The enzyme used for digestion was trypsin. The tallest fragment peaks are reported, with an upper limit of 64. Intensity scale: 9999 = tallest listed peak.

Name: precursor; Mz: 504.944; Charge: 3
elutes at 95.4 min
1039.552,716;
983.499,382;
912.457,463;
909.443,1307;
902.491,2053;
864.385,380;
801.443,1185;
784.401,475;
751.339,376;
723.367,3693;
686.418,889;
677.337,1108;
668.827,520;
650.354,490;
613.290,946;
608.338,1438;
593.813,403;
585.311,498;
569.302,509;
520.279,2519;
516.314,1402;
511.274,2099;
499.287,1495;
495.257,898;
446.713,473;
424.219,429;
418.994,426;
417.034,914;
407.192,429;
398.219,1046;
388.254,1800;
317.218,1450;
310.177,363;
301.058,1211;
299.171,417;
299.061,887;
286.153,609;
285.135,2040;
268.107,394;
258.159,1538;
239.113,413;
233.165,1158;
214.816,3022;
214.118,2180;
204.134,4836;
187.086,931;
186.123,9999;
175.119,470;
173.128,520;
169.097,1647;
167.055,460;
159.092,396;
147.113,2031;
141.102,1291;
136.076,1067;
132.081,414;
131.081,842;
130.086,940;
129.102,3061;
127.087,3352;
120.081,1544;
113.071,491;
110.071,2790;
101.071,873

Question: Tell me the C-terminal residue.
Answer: It is lysine (K).

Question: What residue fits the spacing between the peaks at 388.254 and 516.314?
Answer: Peak-to-peak difference 128.060; matches glutamine (Q), residue mass 128.059.

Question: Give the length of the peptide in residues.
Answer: A total of 14 residues.

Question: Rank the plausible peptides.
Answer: NVLFHTDAVQAIGK
Match confidence: 99%

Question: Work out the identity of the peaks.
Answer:
- Q immonium, 101.071
- H immonium, 110.071
- F immonium, 120.081
- y1-18, 129.102
- y1-17, 130.086
- y1, 147.113
- a2, 186.123
- y2, 204.134
- b2, 214.118
- int. HT, 239.113
- int. FH, 285.135
- int. AVQ, 299.171
- b3-17, 310.177
- y3, 317.218
- y4, 388.254
- int. LFH, 398.219
- y5-17, 499.287
- y10-18^2, 511.274
- y5, 516.314
- y10^2, 520.279
- y11^2, 593.813
- y12^2, 650.354
- y7, 686.418
- y8, 801.443
- y9, 902.491
- y10, 1039.552

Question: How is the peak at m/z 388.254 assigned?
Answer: m/z 388.254 is labelled y4, which refers to the last 4 residues (AIGK), charge 1+.

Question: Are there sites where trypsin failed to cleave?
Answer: The peptide contains none.

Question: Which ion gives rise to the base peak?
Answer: m/z 186.123 is due to a2, that is, the first 2 residues (NV), charge 1+, minus CO.

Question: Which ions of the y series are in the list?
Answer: y1, y2, y3, y4, y5, y7, y8, y9, y10, y11 and y12.